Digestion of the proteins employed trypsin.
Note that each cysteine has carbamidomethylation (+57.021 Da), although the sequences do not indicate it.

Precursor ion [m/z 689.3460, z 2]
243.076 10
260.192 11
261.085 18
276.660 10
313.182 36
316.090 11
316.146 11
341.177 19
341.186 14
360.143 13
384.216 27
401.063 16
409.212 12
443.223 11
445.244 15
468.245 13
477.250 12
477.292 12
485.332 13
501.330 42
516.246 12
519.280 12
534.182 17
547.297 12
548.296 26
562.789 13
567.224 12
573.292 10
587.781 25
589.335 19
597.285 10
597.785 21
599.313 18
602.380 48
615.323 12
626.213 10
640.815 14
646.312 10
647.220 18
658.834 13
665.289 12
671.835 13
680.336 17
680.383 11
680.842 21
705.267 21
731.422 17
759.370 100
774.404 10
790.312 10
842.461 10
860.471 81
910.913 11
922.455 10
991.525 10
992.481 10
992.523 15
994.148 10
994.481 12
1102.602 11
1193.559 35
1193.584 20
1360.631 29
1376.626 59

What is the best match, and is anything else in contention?
ALSDMEETQLLK [confident]

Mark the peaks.
y2 at 260.192; internal LSD at 316.146; y4 at 501.330; y10++ at 597.285; y5 at 602.380; prec-H2O++ at 680.336; prec-NH3++ at 680.842; y6 at 731.422; y7-H2O at 842.461; y7 at 860.471; y8 at 991.525; y10 at 1193.584

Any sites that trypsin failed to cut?
Zero.

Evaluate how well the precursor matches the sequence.
The theoretical m/z is 689.3501, which gives an error of -6.0 ppm.

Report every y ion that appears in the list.
y2, y4, y5, y6, y7, y8 and y10.